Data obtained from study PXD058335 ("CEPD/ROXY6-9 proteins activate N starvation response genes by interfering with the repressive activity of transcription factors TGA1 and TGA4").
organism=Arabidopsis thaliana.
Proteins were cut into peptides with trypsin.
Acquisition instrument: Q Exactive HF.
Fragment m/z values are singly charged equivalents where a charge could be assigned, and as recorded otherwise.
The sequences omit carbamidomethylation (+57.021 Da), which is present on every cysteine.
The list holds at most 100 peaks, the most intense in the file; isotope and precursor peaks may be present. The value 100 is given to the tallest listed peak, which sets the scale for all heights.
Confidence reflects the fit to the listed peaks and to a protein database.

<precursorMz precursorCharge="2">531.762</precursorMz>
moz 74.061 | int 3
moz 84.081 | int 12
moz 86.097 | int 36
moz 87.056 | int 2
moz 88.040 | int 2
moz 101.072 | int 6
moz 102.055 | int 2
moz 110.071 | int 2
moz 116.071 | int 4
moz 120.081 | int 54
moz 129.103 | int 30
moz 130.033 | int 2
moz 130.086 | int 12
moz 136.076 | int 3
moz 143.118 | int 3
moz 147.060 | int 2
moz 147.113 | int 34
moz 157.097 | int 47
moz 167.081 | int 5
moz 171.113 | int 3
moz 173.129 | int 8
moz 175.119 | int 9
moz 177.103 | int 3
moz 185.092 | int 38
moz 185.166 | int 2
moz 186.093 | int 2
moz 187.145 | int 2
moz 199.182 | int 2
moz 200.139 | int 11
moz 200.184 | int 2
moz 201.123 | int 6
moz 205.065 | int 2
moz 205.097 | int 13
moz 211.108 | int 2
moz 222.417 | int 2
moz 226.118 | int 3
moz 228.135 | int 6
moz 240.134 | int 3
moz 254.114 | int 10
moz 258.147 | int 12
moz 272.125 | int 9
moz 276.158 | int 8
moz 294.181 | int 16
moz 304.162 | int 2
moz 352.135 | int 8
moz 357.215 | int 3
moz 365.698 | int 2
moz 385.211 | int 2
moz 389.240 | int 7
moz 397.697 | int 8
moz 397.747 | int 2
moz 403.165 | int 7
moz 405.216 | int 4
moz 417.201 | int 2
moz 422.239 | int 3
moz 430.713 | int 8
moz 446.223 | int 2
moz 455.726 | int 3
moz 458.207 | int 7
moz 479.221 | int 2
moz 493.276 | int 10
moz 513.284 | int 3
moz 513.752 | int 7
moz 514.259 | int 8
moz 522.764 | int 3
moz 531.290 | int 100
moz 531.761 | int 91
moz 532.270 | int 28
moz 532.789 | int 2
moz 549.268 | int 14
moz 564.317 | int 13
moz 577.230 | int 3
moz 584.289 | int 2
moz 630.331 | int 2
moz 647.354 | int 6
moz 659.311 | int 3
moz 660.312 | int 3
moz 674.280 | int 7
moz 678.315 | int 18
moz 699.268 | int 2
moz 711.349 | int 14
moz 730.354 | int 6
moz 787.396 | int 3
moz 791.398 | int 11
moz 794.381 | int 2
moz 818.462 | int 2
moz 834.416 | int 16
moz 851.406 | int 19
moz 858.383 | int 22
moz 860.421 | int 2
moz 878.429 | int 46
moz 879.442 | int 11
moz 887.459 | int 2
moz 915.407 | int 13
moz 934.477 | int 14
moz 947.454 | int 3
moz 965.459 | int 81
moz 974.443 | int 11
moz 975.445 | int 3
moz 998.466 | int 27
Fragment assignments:
147.11 → y1
276.16 → y2
389.24 → y3
549.27 → y4
678.32 → y5
791.40 → y6
878.43 → y7
965.46 → y8
185.09 → b2
272.13 → b3
385.21 → b4
514.26 → b5
674.28 → b6
129.10 → y1-H2O
130.09 → y1-NH3
258.15 → y2-H2O
660.31 → y5-H2O
860.42 → y7-H2O
430.71 → y7-H2O++
947.45 → y8-H2O
167.08 → b2-H2O
254.11 → b3-H2O
157.10 → a2
357.22 → a4
522.76 → parent-H2O++
531.76 → parent++
173.13 → int. SL-CO
201.12 → int. SL
403.17 → int. LEC
417.20 → int. SSLE
84.08 → imm(K-NH3)
86.10 → imm(L/I)
102.06 → imm(E)
186.09 → b2 M+1
Candidate peptides:
#1 PSSLECIEK (secure)
Mods: only the fixed ones
Elemental formula: C44H75N11O17S
Monoisotopic mass: 1061.5063 Da
Intensity explained: 51%
Backbone bonds with an ion: 8 of 8
Neutral mass: 1061.509 Da
Order not fixed by the main ion series: none